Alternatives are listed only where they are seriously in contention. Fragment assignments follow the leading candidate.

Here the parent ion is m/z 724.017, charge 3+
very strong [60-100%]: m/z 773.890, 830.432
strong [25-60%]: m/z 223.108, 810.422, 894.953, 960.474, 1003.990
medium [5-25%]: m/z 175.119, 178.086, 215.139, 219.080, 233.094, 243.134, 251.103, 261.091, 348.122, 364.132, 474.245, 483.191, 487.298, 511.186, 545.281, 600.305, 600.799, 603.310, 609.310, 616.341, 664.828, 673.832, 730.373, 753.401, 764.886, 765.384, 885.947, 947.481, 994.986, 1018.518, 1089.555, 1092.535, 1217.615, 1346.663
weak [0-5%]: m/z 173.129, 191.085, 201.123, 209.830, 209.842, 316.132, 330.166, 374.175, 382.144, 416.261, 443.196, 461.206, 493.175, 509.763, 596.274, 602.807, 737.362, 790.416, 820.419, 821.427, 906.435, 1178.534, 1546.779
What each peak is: {"y1": 175.119, "y3": 416.261, "y4": 487.298, "y5": 616.341, "y6": 753.401, "y7": 810.422, "y8": 947.481, "y8(2+)": 474.245, "y9": 1018.518, "y9(2+)": 509.763, "y10": 1089.555, "y10(2+)": 545.281, "y11": 1217.615, "y11(2+)": 609.310, "y12": 1346.663, "y12(2+)": 673.832, "y13(2+)": 730.373, "y14": 1546.779, "y14(2+)": 773.890, "y15(2+)": 830.432, "y16(2+)": 894.953, "y17(2+)": 960.474, "y18(2+)": 1003.990, "b2": 251.103, "b3": 382.144, "b4": 511.186, "y11-H2O(2+)": 600.305, "y11-NH3(2+)": 600.799, "y12-H2O(2+)": 664.828, "y14-H2O(2+)": 764.886, "y14-NH3(2+)": 765.384, "y15-H2O(2+)": 821.427, "y16-H2O(2+)": 885.947, "y18-H2O(2+)": 994.986, "b2-H2O": 233.094, "b3-H2O": 364.132, "b4-H2O": 493.175, "a2": 223.108, "a4": 483.191, "int. IS-CO": 173.129, "int. SM-CO": 191.085, "int. IS": 201.123, "int. EI-CO": 215.139, "int. SM": 219.080, "int. EI": 243.134, "int. ME": 261.091, "int. EIS": 330.166, "int. SME": 348.122, "int. MEI": 374.175, "int. SMEI": 461.206}
Candidate: YSMEISLEQAAHGHEAQIR, confident
Mods: none
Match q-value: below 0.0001
Source protein: Chaperone protein DnaJ (dnaJ, Q0K758)
Residues the ladder does not order: Q17-I18

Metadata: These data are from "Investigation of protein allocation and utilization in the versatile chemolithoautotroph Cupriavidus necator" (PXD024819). Source species: Cupriavidus necator H16. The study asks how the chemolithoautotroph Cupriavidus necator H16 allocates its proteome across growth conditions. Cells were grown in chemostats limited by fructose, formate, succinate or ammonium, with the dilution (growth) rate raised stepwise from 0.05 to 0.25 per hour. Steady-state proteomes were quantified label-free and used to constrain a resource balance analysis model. Sample conditions: strain: H16 (DSM 428); genome: GCA_000009285.2; material: whole cells; setting: chemostat steady state; medium: minimal medium, ammonium limitation (fructose carbon source); dilution rate: 0.25 per hour. Digestion enzyme: trypsin. Acquired on Q Exactive HF with HCD.